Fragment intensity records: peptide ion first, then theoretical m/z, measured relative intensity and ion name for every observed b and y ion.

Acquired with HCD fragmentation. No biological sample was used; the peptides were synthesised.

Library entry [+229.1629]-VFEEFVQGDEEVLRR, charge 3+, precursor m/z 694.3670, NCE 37
166.114 = 0.020 (y2^2+);
175.119 = 0.550 (y1);
222.656 = 0.030 (y3^2+);
272.190 = 0.200 (y4^2+);
329.239 = 0.240 (b1);
331.220 = 0.030 (y2);
336.711 = 0.200 (y5^2+);
401.233 = 0.810 (y6^2+);
444.304 = 0.040 (y3);
458.746 = 0.040 (y7^2+);
476.307 = 0.150 (b2);
487.257 = 0.100 (y8^2+);
543.373 = 0.060 (y4);
551.286 = 0.090 (y9^2+);
600.820 = 0.070 (y10^2+);
605.350 = 0.310 (b3);
672.415 = 0.050 (y5);
674.354 = 0.170 (y11^2+);
734.392 = 1.000 (b4);
738.876 = 0.110 (y12^2+);
801.458 = 0.130 (y6);
803.397 = 0.050 (y13^2+);
876.931 = 0.250 (y14^2+);
881.461 = 0.780 (b5);
916.485 = 0.030 (y7);
953.991 = 0.190 (b14^2+);
973.506 = 0.110 (y8);
980.529 = 0.270 (b6);
1101.565 = 0.070 (y9);
1108.588 = 0.050 (b7);
1165.609 = 0.020 (b8);
1200.633 = 0.020 (y10);
1280.636 = 0.110 (b9);
1409.679 = 0.020 (b10);
1538.721 = 0.020 (b11)

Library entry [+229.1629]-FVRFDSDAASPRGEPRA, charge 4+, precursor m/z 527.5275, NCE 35
316.708 = 0.095 (b3^2+);
343.209 = 0.810 (y3);
377.239 = 0.095 (b1);
435.233 = 0.048 (y8^2+);
447.755 = 0.524 (b5^2+);
470.752 = 0.143 (y9^2+);
476.307 = 0.095 (b2);
506.270 = 0.476 (y10^2+);
526.946 = 0.095 (b12^3+);
529.273 = 0.143 (y5);
548.785 = 0.619 (b7^2+);
563.784 = 0.095 (y11^2+);
584.303 = 0.286 (b8^2+);
588.967 = 1.000 (b14^3+);
607.300 = 0.333 (y12^2+);
619.822 = 0.238 (b9^2+);
663.338 = 0.143 (b10^2+);
664.813 = 0.095 (y13^2+);
738.347 = 0.048 (y14^2+)

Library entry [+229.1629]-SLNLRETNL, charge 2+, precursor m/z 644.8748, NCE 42
132.102 = 0.040 (y1);
246.145 = 0.080 (y2);
317.202 = 0.370 (b1);
407.261 = 0.260 (b5^2+);
430.286 = 0.360 (b2);
471.782 = 0.080 (b6^2+);
522.306 = 0.100 (b7^2+);
544.329 = 1.000 (b3);
579.327 = 0.120 (b8^2+);
632.336 = 0.080 (y5);
657.413 = 0.320 (b4);
745.420 = 0.060 (y6);
859.463 = 0.090 (y7);
972.547 = 0.070 (y8)

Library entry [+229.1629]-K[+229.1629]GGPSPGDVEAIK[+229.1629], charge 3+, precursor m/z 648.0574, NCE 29
351.239 = 0.070 (b3^2+);
376.276 = 0.210 (y1);
443.282 = 0.270 (b5^2+);
489.360 = 0.110 (y2);
520.319 = 0.070 (b7^2+);
529.308 = 0.150 (y8^2+);
560.397 = 0.180 (y3);
577.832 = 1.000 (b8^2+);
627.366 = 0.330 (b9^2+);
689.440 = 0.230 (y4);
691.888 = 0.450 (b10^2+);
727.406 = 0.270 (b11^2+);
783.948 = 0.160 (b12^2+);
788.508 = 0.260 (y5);
885.556 = 0.090 (b5);
960.556 = 0.020 (y7);
1057.609 = 0.100 (y8);
1154.657 = 0.020 (b8)

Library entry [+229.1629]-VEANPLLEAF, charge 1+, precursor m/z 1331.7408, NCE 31
329.239 = 0.140 (b1);
458.281 = 0.280 (b2);
529.318 = 0.300 (b3);
643.361 = 1.000 (b4);
689.387 = 0.090 (y6);
740.414 = 0.260 (b5);
853.498 = 0.680 (b6);
966.582 = 0.470 (b7);
1095.625 = 0.500 (b8);
1166.662 = 0.180 (b9)

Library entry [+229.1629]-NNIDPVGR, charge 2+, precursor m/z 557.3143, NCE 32
175.119 = 0.100 (y1);
232.140 = 0.010 (y2);
344.213 = 0.030 (b1);
428.262 = 0.950 (y4);
458.256 = 0.060 (b2);
571.340 = 0.050 (b3);
686.367 = 1.000 (b4);
770.416 = 0.020 (y7);
783.420 = 0.010 (b5);
882.488 = 0.030 (b6);
939.510 = 0.030 (b7)

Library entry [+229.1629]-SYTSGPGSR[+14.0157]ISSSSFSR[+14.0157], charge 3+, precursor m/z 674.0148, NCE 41
189.135 = 1.000 (y1);
276.167 = 0.090 (y2);
317.202 = 0.490 (b1);
423.235 = 0.060 (y3);
480.266 = 0.310 (b2);
510.267 = 0.120 (y4);
568.799 = 0.060 (b9^2+);
581.313 = 0.280 (b3);
597.299 = 0.160 (y5);
648.339 = 0.040 (y12^2+);
668.345 = 0.600 (b4);
668.857 = 0.100 (b11^2+);
676.849 = 0.050 (y13^2+);
684.331 = 0.210 (y6);
712.373 = 0.080 (b12^2+);
720.365 = 0.060 (y14^2+);
725.367 = 0.580 (b5);
755.889 = 0.060 (b13^2+);
770.889 = 0.080 (y15^2+);
771.363 = 0.730 (y7);
799.405 = 0.120 (b14^2+);
852.421 = 0.070 (y16^2+);
872.939 = 0.050 (b15^2+);
879.441 = 0.120 (b7);
884.447 = 0.370 (y8);
916.455 = 0.050 (b16^2+);
966.473 = 0.120 (b8)

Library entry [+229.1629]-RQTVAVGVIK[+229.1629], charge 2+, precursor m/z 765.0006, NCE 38
376.276 = 1.000 (y1);
386.271 = 0.410 (b1);
471.290 = 0.070 (b7^2+);
489.360 = 0.370 (y2);
514.330 = 0.050 (b2);
520.824 = 0.120 (b8^2+);
577.366 = 0.040 (b9^2+);
588.428 = 0.080 (y3);
615.378 = 0.040 (b3);
645.450 = 0.380 (y4);
714.446 = 0.060 (b4);
744.518 = 0.210 (y5);
785.483 = 0.110 (b5);
815.555 = 0.240 (y6);
884.552 = 0.110 (b6);
914.624 = 0.080 (y7);
941.573 = 0.110 (b7);
1015.671 = 0.090 (y8);
1040.641 = 0.140 (b8);
1143.730 = 0.170 (y9);
1153.725 = 0.160 (b9)

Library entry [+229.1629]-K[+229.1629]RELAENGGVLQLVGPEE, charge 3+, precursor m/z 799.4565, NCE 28
148.060 = 0.010 (y1);
277.103 = 0.030 (y2);
374.156 = 0.460 (y3);
431.177 = 0.680 (y4);
530.246 = 0.140 (y5);
593.371 = 0.020 (b6^2+);
643.330 = 0.050 (y6);
650.393 = 0.020 (b7^2+);
678.904 = 0.010 (b8^2+);
707.414 = 0.050 (b9^2+);
756.949 = 0.190 (b10^2+);
771.388 = 0.010 (y7);
813.491 = 0.260 (b11^2+);
877.520 = 0.840 (b12^2+);
934.062 = 0.900 (b13^2+);
983.596 = 1.000 (b14^2+);
1012.107 = 0.490 (b15^2+)

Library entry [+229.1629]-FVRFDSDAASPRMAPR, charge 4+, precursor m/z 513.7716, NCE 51
175.119 = 0.550 (y1);
272.172 = 0.320 (y2);
316.708 = 0.150 (b3^2+);
343.209 = 0.200 (y3);
364.205 = 0.090 (y6^2+);
377.239 = 0.640 (b1);
390.242 = 0.020 (b4^2+);
407.721 = 0.040 (y7^2+);
443.240 = 0.040 (y8^2+);
447.755 = 0.460 (b5^2+);
474.249 = 0.370 (y4);
476.307 = 0.260 (b2);
478.758 = 0.210 (y9^2+);
491.271 = 0.080 (b6^2+);
526.946 = 0.030 (b12^3+);
536.272 = 0.030 (y10^2+);
548.785 = 1.000 (b7^2+);
579.788 = 0.090 (y11^2+);
584.303 = 0.130 (b8^2+);
619.822 = 0.070 (b9^2+);
637.301 = 0.030 (y12^2+);
663.338 = 0.030 (b10^2+);
710.836 = 0.010 (y13^2+);
711.864 = 0.020 (b11^2+);
1096.562 = 0.050 (b7)

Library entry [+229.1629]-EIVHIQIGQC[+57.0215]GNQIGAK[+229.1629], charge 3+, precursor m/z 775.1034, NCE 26
354.716 = 0.098 (b4^2+);
376.276 = 0.216 (y1);
411.258 = 0.078 (b5^2+);
447.313 = 0.098 (y2);
475.287 = 0.726 (b6^2+);
504.334 = 1.000 (y3);
531.829 = 0.451 (b7^2+);
538.790 = 0.078 (y8^2+);
560.340 = 0.157 (b8^2+);
571.365 = 0.098 (b3);
602.819 = 0.039 (y9^2+);
617.418 = 0.412 (y4);
624.369 = 0.451 (b9^2+);
631.330 = 0.078 (y10^2+);
687.872 = 0.196 (y11^2+);
704.384 = 0.294 (b10^2+);
708.424 = 0.196 (b4);
732.895 = 0.137 (b11^2+);
745.477 = 0.157 (y5);
751.901 = 0.196 (y12^2+);
789.917 = 0.333 (b12^2+);
808.443 = 0.118 (y13^2+);
821.508 = 0.196 (b5);
853.946 = 0.961 (b13^2+);
859.520 = 0.118 (y6);
876.972 = 0.078 (y14^2+);
910.488 = 0.980 (b14^2+);
916.541 = 0.255 (y7);
938.999 = 0.078 (b15^2+);
949.567 = 0.137 (b6);
974.517 = 0.137 (b16^2+);
1062.651 = 0.118 (b7);
1076.572 = 0.255 (y8);
1119.672 = 0.039 (b8);
1204.631 = 0.039 (y9);
1247.731 = 0.020 (b9);
1261.652 = 0.294 (y10);
1374.736 = 0.098 (y11)